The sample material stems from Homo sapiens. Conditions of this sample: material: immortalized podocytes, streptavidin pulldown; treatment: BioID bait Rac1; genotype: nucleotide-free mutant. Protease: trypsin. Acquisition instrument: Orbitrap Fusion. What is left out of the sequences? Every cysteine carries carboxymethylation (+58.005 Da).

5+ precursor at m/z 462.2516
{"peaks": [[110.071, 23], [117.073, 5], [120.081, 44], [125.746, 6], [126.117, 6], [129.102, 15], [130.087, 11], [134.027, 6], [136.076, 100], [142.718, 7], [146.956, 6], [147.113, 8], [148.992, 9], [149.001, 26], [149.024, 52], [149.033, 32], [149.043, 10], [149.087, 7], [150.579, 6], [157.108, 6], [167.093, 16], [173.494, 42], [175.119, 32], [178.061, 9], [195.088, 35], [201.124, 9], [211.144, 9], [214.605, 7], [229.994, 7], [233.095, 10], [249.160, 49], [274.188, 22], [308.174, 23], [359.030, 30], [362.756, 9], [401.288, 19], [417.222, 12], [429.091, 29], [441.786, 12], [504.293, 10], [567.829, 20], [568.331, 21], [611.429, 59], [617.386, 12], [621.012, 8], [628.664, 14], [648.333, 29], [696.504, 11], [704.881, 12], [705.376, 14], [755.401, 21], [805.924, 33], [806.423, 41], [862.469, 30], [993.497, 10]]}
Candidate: LYIGHLTTLCHDRDPLILR
Est. probability: 0.99
Modifications: only the fixed ones
Formula: C103H167N29O29S
Precursor error: +0.5 ppm
Explained intensity: 48%
From protein: ELKS/Rab6-interacting/CAST family member 1 (ERC1, Q8IUD2)
Observed mass: 2306.222 Da
Fragment annotation: 175.119 [y1]; 401.288 [y3]; 611.429 [y5]; 441.786 [y7(2+)]; 567.829 [y9(2+)]; 648.333 [y10(2+)]; 704.881 [y11(2+)]; 755.401 [y12(2+)]; 805.924 [y13(2+)]; 862.469 [y14(2+)]; 621.012 [y15(3+)]; 249.160 [a2]; 308.174 [internal IGH]; 110.071 [H immonium]; 136.076 [Y immonium]; 568.331 [y9(2+) 13C]; 806.423 [y13(2+) 13C]